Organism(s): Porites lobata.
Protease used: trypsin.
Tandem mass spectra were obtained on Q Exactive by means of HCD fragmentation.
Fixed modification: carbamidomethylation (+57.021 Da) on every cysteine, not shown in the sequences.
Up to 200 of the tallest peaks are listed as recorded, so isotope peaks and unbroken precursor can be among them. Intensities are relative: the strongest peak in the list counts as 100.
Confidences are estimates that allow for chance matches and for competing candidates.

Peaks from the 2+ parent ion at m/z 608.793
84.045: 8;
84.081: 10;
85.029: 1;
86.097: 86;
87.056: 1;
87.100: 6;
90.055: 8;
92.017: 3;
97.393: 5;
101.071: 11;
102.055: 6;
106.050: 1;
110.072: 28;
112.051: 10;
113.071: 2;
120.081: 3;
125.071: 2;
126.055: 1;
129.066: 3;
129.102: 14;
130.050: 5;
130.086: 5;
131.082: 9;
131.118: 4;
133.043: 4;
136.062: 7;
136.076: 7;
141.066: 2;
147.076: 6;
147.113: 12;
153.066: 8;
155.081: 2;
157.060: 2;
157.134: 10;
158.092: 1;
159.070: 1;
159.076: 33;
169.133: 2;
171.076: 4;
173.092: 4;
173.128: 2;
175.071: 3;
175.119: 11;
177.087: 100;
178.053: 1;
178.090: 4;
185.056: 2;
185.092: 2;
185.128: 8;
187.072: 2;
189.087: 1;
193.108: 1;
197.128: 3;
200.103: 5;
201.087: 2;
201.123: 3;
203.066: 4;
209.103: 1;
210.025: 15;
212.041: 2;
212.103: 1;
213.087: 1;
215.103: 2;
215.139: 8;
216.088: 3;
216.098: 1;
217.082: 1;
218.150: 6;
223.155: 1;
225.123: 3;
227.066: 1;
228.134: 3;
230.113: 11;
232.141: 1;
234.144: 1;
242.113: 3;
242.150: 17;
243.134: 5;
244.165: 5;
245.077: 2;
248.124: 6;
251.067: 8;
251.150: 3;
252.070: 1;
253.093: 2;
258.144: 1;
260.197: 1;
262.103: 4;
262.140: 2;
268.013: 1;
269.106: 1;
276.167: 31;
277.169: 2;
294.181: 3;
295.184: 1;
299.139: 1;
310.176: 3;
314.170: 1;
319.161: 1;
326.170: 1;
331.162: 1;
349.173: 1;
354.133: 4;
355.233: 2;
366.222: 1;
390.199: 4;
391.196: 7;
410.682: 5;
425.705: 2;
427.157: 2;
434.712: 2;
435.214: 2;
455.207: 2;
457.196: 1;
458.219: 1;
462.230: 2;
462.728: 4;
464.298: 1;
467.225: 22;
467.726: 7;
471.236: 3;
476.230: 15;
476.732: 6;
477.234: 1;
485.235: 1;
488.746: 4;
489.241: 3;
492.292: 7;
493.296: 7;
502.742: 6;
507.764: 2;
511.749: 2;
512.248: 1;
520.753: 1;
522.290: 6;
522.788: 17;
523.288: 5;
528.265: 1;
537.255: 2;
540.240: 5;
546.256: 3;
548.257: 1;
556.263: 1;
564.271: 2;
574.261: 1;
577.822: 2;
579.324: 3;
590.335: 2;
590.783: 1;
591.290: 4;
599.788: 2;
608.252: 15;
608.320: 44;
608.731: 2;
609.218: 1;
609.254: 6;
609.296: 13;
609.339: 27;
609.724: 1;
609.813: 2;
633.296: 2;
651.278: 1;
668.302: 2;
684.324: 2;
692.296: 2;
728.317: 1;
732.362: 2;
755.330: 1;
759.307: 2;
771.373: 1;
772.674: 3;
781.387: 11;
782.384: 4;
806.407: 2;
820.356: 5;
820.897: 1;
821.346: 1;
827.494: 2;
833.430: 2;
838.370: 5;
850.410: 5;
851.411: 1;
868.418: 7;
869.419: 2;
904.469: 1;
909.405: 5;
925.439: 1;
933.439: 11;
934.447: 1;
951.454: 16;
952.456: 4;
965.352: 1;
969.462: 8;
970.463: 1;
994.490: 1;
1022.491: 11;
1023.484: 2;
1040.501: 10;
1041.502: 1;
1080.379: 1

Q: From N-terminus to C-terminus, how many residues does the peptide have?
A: Length: 12 residues.

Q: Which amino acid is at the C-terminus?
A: The residue is alanine (A).

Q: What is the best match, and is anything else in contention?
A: IQLHSSDSTASA (secure)

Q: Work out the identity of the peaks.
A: y_1 (90.055), y_2 (177.087), y_3 (248.124), y_4 (349.173), b_2 (242.150), b_3 (355.233), b_4 (492.292), b_5 (579.324), b_7 (781.387), b_7 2+ (391.196), b_8 (868.418), b_8 2+ (434.712), b_9 (969.462), b_9 2+ (485.235), b_10 (1040.501), b_10 2+ (520.753), b_11 2+ (564.271), y_2-H2O (159.076), y_3-H2O (230.113), y_4-H2O (331.162), b_2-NH3 (225.123), b_8-H2O (850.410), b_8-H2O 2+ (425.705), b_9-H2O (951.454), b_9-H2O 2+ (476.230), b_10-H2O (1022.491), b_10-H2O 2+ (511.749), a_4 (464.298), parent-H2O 2+ (599.788), internal-SS-CO (147.076), internal-TA-H2O (155.081), internal-SS-H2O (157.060), internal-ST-H2O (171.076), internal-TA (173.092), internal-SS (175.071), internal-SD-H2O (185.056), internal-ST (189.087), internal-SD (203.066), internal-LH-CO (223.155), internal-LH (251.150), internal-HSSD (427.157), Imm-Q-NH3 (84.045), Imm-L/I (86.097), Imm-Q (101.071), Imm-H (110.072), Imm-L/I M+1 (87.100), y_2 M+1 (178.090), b_8 2+ M+1 (435.214), b_9-H2O 2+ M+1 (476.732), b_9-H2O 2+ M+2 (477.234), b_10-H2O 2+ M+1 (512.248), b_7 M+1 (782.384), b_8-H2O M+1 (851.411), b_8 M+1 (869.419), b_9-H2O M+1 (952.456), b_9 M+1 (970.463), b_10 M+1 (1041.502)

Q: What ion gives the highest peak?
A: At m/z 177.087: y_2, corresponding to the last 2 residues (SA), charge 1+.